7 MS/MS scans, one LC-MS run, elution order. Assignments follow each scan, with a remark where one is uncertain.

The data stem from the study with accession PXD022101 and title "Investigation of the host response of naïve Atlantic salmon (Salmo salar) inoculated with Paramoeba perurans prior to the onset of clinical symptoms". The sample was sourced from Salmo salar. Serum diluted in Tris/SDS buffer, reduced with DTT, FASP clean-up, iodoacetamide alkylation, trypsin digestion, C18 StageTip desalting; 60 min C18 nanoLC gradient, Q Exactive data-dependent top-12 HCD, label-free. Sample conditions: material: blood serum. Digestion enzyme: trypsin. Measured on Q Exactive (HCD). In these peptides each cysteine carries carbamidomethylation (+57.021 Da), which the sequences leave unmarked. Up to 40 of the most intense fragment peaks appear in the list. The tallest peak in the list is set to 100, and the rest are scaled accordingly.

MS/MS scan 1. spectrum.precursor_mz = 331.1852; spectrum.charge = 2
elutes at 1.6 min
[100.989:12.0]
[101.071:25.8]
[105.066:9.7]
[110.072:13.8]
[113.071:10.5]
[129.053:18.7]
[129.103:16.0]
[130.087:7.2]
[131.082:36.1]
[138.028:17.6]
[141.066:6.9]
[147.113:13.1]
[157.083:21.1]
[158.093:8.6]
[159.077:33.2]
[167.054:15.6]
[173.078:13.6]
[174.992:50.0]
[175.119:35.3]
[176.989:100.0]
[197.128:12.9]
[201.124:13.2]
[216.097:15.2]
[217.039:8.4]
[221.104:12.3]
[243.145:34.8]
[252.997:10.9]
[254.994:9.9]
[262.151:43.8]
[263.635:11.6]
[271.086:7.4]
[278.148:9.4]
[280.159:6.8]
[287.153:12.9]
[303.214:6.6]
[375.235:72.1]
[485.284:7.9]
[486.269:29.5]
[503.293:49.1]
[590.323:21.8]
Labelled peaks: 175.12 y1 +R; 375.24 y3 +TV; 503.29 y5 +GA; 590.32 y6 +S; 159.08 b2 +AS; 216.10 b3 +G; 158.09 y1-NH3; 485.28 y5-H2O; 486.27 y5-NH3; 243.15 y5-H2O 2+; 287.15 y6-NH3 2+; 141.07 b2-H2O; 131.08 a2; 201.12 internal TV
Peptide: ASGATVR (moderate, 75%)

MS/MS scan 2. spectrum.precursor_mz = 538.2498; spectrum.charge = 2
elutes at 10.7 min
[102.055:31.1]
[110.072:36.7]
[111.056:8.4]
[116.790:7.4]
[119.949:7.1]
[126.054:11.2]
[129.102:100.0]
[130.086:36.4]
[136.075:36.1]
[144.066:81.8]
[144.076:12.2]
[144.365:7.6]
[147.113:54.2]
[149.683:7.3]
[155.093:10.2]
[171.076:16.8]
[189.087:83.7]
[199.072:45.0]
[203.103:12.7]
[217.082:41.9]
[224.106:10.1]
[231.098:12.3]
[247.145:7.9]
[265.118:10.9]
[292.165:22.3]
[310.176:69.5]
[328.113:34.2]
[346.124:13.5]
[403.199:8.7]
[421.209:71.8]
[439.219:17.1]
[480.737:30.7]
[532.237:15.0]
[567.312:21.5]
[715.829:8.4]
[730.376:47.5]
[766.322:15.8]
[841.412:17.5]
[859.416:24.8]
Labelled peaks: none
Peptide: none found

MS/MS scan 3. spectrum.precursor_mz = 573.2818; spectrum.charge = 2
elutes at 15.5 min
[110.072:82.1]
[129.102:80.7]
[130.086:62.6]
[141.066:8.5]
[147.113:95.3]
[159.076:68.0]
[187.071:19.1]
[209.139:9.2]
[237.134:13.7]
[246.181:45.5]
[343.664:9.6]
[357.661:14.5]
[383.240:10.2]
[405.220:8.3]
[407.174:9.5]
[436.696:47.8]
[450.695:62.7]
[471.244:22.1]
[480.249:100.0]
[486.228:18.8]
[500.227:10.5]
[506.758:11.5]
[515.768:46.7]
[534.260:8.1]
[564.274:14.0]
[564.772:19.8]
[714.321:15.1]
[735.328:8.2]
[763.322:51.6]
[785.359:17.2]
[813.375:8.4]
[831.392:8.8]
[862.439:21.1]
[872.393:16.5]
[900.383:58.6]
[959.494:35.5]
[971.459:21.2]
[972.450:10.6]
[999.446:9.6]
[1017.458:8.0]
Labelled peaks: none
Peptide: no confident match

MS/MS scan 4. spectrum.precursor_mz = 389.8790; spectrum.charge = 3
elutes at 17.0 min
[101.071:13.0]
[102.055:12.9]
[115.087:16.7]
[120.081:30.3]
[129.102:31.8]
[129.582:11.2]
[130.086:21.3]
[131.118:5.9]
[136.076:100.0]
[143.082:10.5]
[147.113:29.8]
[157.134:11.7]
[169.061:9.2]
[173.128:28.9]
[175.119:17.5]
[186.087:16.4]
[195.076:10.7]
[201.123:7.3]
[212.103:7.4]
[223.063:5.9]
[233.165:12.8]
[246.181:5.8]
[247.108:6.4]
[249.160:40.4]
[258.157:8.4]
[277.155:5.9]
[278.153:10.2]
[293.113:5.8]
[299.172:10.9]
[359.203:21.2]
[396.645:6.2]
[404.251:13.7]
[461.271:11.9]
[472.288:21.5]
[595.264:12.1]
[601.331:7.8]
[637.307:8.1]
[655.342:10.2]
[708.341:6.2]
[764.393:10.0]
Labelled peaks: none
Peptide: no peptide assigned

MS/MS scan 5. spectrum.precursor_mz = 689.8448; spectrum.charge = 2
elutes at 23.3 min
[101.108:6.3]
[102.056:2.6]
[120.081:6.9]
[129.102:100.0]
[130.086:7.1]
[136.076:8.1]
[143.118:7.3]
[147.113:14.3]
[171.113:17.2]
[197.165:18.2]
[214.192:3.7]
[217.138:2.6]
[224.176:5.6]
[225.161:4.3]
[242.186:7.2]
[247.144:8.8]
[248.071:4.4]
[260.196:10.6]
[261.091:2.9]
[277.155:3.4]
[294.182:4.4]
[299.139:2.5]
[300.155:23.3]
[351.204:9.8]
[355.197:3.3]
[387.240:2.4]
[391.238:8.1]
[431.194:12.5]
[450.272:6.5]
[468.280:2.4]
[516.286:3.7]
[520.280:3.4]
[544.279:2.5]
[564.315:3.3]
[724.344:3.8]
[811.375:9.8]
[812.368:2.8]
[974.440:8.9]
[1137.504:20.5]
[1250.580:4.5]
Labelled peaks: none
Peptide: no reliable match

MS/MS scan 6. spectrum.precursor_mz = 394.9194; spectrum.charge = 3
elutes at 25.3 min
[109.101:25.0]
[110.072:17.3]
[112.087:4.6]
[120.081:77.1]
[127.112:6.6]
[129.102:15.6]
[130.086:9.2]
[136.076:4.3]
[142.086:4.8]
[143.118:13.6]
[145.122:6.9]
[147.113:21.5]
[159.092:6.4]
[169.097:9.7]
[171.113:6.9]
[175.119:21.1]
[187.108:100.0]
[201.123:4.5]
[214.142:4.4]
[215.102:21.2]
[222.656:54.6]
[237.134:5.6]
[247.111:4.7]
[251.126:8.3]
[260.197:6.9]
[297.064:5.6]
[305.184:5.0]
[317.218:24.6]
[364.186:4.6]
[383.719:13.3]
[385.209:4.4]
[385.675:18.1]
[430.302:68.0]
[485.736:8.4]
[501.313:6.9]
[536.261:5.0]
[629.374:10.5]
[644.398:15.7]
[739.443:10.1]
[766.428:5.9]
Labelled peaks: none
Peptide: not identified

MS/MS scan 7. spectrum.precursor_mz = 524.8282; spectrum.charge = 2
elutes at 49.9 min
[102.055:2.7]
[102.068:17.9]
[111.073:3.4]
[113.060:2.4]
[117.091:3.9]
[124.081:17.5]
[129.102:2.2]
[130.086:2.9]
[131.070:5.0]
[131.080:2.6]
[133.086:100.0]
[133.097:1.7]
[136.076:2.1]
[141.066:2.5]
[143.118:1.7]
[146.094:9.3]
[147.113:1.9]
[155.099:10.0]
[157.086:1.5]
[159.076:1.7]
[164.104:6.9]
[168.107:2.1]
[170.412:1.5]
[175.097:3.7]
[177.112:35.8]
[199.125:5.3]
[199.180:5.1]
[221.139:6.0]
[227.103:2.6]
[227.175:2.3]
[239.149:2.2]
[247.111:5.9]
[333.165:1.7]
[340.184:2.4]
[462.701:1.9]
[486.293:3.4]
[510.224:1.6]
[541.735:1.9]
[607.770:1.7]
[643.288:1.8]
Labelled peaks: none
Peptide: unassigned